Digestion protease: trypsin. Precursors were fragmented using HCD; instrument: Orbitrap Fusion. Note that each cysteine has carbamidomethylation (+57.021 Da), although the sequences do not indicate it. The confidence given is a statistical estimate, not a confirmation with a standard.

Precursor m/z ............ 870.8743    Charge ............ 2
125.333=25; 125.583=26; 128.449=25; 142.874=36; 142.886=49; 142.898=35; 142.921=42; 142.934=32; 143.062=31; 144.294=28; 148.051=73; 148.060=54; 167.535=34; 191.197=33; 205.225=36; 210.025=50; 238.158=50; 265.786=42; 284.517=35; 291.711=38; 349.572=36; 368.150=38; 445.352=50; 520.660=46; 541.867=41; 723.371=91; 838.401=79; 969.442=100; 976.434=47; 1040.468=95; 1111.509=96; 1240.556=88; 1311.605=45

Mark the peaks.
238.158 is y2 +GR[Label:13C(6)]; 723.371 is y7; 838.401 is y8 +D; 969.442 is y9 +M; 1040.468 is y10 +A; 1111.509 is y11 +A; 1240.556 is y12 +E; 1311.605 is y13 +A

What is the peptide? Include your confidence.
DAQDAEAAMDGAELDGR[Label:13C(6)] (high, 99%)

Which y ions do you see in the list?
y2, y7, y8, y9, y10, y11, y12 and y13.

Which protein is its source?
Serine/arginine-rich splicing factor 8 (SRSF8, Q9BRL6), residues 67 to 83.